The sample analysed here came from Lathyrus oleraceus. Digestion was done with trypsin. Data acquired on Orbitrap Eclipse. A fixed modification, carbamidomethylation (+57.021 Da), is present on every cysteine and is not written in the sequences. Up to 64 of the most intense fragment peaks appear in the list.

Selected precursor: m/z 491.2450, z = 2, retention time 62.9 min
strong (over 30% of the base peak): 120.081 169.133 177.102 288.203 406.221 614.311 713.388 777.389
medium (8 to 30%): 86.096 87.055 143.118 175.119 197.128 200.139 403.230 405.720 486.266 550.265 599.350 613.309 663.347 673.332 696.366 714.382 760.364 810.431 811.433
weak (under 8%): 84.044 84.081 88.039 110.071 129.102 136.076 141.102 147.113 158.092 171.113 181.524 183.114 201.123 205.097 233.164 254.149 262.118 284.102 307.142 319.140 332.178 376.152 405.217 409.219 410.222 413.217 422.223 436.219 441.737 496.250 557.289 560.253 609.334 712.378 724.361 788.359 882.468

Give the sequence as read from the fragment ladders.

The neutral mass is 980.475 Da for the 2+ precursor at m/z 491.2450.

y series, read from the C-terminus, starting from water plus a proton (19.018):
y1 175.119: +156.101 = R
y2 288.203: +113.084 = L/I
y3 403.230: +115.027 = D
y4 550.265: +147.035 = M(+15.99)
y5 663.347: +113.082 = L/I
y6 777.389: +114.042 = N
Interval from the last y ion to the full peptide (MH+): 204.09 = a mass that would fit F + G

The b ladder begins at 1.007 (a proton) and is read from the N-terminus:
b2 205.097: +204.090 = a mass that would fit F + G
b3 319.140: +114.043 = N

Result: (204.090 Da)NLM(+15.99)DLR, incomplete where a mass is shown. I and L are not distinguished.

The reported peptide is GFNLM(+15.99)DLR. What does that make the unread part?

Gap 204.090 -> GF (204.090)
The peptide's calculated mass is 980.475 Da.

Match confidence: 0.99
Fragment annotation:
y1: 175.12
y2: 288.20
y3: 403.23
y4: 550.27
y5: 663.35
y5^2: 332.18
y6: 777.39
b2: 205.10
b3: 319.14
y1-17: 158.09
y4-64: 486.27
y5-64: 599.35
y6-64: 713.39
y6-17: 760.36
a2: 177.10
internal-FN: 262.12
internal-LM(+15.99)D: 376.15
L/I immonium: 86.10
N immonium: 87.06
D immonium: 88.04
F immonium: 120.08